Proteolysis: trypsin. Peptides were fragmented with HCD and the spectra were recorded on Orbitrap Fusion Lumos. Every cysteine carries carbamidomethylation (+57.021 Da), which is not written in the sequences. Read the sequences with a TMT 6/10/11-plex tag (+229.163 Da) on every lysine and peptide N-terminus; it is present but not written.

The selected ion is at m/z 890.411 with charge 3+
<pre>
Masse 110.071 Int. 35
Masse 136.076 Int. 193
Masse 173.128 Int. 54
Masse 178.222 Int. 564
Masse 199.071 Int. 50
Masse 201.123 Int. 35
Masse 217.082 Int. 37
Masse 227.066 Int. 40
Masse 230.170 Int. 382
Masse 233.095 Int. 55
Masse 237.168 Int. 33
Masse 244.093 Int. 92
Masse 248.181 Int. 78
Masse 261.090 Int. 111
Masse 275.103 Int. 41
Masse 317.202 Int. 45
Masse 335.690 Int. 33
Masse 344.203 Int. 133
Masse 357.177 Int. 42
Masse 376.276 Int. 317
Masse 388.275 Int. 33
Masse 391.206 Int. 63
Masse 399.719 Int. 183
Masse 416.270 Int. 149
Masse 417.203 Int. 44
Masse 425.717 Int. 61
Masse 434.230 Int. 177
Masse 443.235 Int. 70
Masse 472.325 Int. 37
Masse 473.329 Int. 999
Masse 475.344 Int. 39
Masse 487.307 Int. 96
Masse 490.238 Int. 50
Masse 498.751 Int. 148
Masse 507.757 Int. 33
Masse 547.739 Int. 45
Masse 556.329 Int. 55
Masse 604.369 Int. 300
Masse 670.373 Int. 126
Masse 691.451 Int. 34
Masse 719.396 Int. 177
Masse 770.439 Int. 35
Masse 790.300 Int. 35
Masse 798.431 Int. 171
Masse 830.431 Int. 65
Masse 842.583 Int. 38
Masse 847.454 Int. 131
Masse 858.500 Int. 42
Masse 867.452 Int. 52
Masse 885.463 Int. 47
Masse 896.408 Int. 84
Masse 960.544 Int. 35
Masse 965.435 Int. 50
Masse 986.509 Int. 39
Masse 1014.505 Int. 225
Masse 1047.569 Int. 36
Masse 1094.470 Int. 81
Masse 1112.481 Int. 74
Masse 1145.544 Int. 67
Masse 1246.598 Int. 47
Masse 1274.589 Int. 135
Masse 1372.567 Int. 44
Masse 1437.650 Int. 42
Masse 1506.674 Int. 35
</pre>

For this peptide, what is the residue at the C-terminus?
Lysine (K)

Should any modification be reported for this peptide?
Yes, this peptide carries phosphorylation on S4.

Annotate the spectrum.
376.28 is y1 +K, 473.33 is y2 +P, 237.17 is y2^2, 604.37 is y3 +M, 719.40 is y4 +D, 847.45 is y5 +Q, 960.54 is y6 +L, 1047.57 is y7 +S, 317.20 is b1 +S, 416.27 is b2 +V, 487.31 is b3 +A, 896.41 is b6 +S[+79.9663]NQ, 1112.48 is b8 +SE, 1372.57 is b10 +ME, 830.43 is y5-NH3, 556.33 is b4-H3PO4, 670.37 is b5-H3PO4, 798.43 is b6-H3PO4, 885.46 is b7-H3PO4, 965.44 is b7-H2O, 1014.51 is b8-H3PO4, 1094.47 is b8-H2O, 1145.54 is b9-H3PO4, 1274.59 is b10-H3PO4, 1437.65 is b11-H3PO4, 388.28 is a2, 173.13 is int(SL-CO), 199.07 is int(SE-H2O), 201.12 is int(SL), 217.08 is int(SE), 233.10 is int(EM-CO), 244.09 is int(QD), 261.09 is int(EM), 357.18 is int(LQD), 136.08 is Y immonium, 230.17 is cleaved tag

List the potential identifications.
- SVAS[+79.9663]NQSEMEYSSLQDMPK	confident, 99%

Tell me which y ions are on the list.
y1, y2, y3, y4, y5, y6 and y7.

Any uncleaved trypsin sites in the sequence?
None were missed.

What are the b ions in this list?
b1, b2, b3, b6, b8 and b10.